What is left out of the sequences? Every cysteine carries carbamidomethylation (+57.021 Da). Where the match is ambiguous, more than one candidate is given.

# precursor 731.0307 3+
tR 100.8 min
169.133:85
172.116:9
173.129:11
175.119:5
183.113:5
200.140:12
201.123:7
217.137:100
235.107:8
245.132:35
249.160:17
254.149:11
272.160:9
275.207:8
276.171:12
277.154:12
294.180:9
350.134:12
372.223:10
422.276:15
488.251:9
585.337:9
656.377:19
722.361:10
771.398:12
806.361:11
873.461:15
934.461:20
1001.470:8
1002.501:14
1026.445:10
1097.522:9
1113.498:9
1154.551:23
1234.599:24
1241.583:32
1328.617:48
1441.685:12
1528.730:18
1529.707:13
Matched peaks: int. SL-CO at 173.129, int. SL-H2O at 183.113, int. SL at 201.123, a2 at 217.137, int. FS at 235.107, b2 at 245.132, int. LGT-H2O at 254.149, int. LGT at 272.160, y2 at 275.207, int. FK at 276.171, int. YDA at 350.134, y3 at 422.276, y4 at 585.337, y5 at 656.377, y6 at 771.398, y7 at 934.461, y8 at 1097.522, y9 at 1154.551, y10 at 1241.583, y11 at 1328.617, y12 at 1441.685, y13 at 1528.730
Candidate peptides:
- IMLGTFSLSSGYYDAYFKK, probability 0.99
Modifications: none | Formula: C104H151N21O29S | Theoretical neutral mass: 2190.0707 Da | Cleavages seen: 13 of 18 | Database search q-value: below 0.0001 | Observed mass: 2190.070 Da | Order taken from the database: I1-M2, L3-F6

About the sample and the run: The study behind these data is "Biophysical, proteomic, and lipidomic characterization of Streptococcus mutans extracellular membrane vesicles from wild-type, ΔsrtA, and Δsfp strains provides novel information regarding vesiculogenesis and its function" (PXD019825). The sample derives from Streptococcus mutans serotype C. Recorded for this sample: material: cytoplasmic membrane; medium: Terleckyj defined medium; genotype: srtA deletion. The sample was digested using trypsin. Measurements were performed with Q Exactive HF as the instrument.